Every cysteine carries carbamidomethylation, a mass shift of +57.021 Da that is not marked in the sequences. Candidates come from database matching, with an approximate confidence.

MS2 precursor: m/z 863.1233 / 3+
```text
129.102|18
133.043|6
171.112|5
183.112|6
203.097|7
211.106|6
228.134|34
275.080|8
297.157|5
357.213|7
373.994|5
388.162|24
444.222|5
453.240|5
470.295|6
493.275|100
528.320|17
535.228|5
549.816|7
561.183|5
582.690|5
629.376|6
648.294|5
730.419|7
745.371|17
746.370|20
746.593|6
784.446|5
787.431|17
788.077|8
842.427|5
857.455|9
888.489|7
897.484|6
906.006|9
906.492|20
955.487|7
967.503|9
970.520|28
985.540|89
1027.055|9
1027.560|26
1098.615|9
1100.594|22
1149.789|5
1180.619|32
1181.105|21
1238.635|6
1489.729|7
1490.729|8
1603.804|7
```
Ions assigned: {"y4": 528.320, "y5 +T": 629.376, "y6 +T": 730.419, "y7 +G": 787.431, "y8 +T": 888.489, "y9 +P": 985.540, "y9++": 493.275, "y10 +I": 1098.615, "y10++": 549.816, "y16++": 906.006, "y17++ +E": 970.520, "y18++ +L": 1027.055, "y19++ +F": 1100.594, "y20++ +C": 1180.619, "b2 +LN": 228.134, "b3 +C": 388.162, "b4 +F": 535.228, "b12": 1489.729, "b12++": 745.371, "y1-H2O": 129.102, "y16-NH3++": 897.484, "b2-NH3": 211.106, "prec-NH3+++": 857.455, "int. NC": 275.080, "int. DLK": 357.213, "int. DLKL": 470.295, "imm C(cam)": 133.043, "b12 isotope": 1490.729}
Interpretation: LNCFLEQDLKLDIPTGTTPQRK, probability 99%
Modified residues: only the fixed ones | Molecular formula: C113H187N31O36S | Calculated mass: 2586.3476 Da | Measured neutral mass: 2586.348 Da

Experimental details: Sample origin: Homo sapiens. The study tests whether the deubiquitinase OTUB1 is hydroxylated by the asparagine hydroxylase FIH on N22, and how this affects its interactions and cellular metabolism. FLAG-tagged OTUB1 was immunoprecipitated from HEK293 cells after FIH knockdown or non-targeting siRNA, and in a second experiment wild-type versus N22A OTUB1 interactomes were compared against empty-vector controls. Recorded for this sample: strain: HEK293; material: cells; extract: anti-FLAG immunoprecipitate. The digestion used trypsin. The data were collected using HCD fragmentation.